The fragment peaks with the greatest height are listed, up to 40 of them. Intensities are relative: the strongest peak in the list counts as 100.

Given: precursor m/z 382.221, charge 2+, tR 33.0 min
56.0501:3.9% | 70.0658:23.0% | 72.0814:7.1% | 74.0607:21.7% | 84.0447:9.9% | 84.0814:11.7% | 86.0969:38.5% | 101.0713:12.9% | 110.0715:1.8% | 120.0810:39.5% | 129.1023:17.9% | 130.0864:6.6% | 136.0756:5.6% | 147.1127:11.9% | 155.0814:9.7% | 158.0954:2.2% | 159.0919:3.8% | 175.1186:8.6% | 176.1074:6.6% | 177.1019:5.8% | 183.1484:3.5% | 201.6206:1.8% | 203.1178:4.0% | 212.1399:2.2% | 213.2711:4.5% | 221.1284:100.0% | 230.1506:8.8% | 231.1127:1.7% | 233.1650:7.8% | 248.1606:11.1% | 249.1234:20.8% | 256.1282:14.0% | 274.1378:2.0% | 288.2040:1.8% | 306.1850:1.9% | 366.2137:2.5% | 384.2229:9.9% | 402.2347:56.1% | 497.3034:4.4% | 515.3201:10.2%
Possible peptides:
1) TFIPGTK [85%]
Bonds covered: 4 of 6 | From protein: Cytochrome c (SAMN04488557_0468, A0A1I7MVK1) | Position in protein: 150-156 | Neutral mass: 762.427 Da | Order not fixed by the main ion series: T1-F2, P4-G5
Assigned peaks:
56.0501:3.9% "unassigned" | 70.0658:23.0% "immonium P" | 72.0814:7.1% "unassigned" | 74.0607:21.7% "a1" | 84.0447:9.9% "unassigned" | 84.0814:11.7% "immonium K-NH3" | 86.0969:38.5% "immonium L/I" | 101.0713:12.9% "unassigned" | 110.0715:1.8% "unassigned" | 120.0810:39.5% "immonium F" | 129.1023:17.9% "y1-H2O" | 130.0864:6.6% "y1-NH3" | 136.0756:5.6% "unassigned" | 147.1127:11.9% "y1" | 155.0814:9.7% "int. PG" | 158.0954:2.2% "unassigned" | 159.0919:3.8% "unassigned" | 175.1186:8.6% "unassigned" | 176.1074:6.6% "unassigned" | 177.1019:5.8% "unassigned" | 183.1484:3.5% "unassigned" | 201.6206:1.8% "y4++" | 203.1178:4.0% "unassigned" | 212.1399:2.2% "unassigned" | 213.2711:4.5% "unassigned" | 221.1284:100.0% "a2" | 230.1506:8.8% "y2-H2O" | 231.1127:1.7% "b2-H2O" | 233.1650:7.8% "unassigned" | 248.1606:11.1% "y2" | 249.1234:20.8% "b2" | 256.1282:14.0% "int. PGT" | 274.1378:2.0% "unassigned" | 288.2040:1.8% "unassigned" | 306.1850:1.9% "unassigned" | 366.2137:2.5% "unassigned" | 384.2229:9.9% "y4-H2O" | 402.2347:56.1% "y4" | 497.3034:4.4% "y5-H2O" | 515.3201:10.2% "y5"

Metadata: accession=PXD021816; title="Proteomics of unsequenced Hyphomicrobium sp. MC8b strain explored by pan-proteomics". Derived from Hyphomicrobium sp. MC8b. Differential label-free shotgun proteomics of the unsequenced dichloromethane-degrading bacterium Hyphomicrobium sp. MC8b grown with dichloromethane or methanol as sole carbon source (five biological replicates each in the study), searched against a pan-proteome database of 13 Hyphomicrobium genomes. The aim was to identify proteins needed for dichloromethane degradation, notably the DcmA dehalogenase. The sample: strain: MC8b; material: cells; medium: mineral minimal medium; time: exponential phase; genome: PRJEB40967. Protease: trypsin. Run on Q Exactive HF.